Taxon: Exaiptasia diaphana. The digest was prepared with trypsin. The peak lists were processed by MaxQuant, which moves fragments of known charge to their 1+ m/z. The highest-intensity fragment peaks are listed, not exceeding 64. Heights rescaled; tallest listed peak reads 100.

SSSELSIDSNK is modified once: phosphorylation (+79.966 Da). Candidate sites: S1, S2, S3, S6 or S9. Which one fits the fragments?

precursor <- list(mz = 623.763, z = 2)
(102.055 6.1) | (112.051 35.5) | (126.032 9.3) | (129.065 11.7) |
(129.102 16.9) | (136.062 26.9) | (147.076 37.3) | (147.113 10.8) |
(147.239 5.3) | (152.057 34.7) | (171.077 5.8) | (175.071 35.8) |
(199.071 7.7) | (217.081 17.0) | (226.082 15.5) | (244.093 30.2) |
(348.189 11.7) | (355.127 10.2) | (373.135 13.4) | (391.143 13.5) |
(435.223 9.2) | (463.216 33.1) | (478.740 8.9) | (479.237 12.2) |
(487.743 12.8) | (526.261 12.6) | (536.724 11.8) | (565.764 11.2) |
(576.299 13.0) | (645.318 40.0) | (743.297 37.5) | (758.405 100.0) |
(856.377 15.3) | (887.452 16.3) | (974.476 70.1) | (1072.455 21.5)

The modification is located at S6, i.e. SSSELS(+79.97)IDSNK. Fits S6, not S3: b4 at 391.143, y6 at 743.297 and y7 at 856.377. With the modification on S6 there is a fit to y3 at 348.189, y4 at 463.216 and y5 at 576.299; with it on S9 there is not. What is seen for b2 at 175.071, y6 at 743.297 and y9 at 1072.455 fits S6 and does not fit S2.

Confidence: firm
Ion assignments: 102.055: imm. E; 129.102: y1-H2O; 147.076: a2; 147.113: y1; 175.071: b2; 199.071: int SE-H2O; 217.081: int SE; 244.093: b3-H2O; 348.189: y3; 373.135: b4-H2O; 391.143: b4; 463.216: y4; 487.743: y9-H3PO4++; 536.724: y9++; 576.299: y5; 645.318: y6-H3PO4; 743.297: y6; 758.405: y7-H3PO4; 856.377: y7; 887.452: y8-H3PO4; 974.476: y9-H3PO4; 1072.455: y9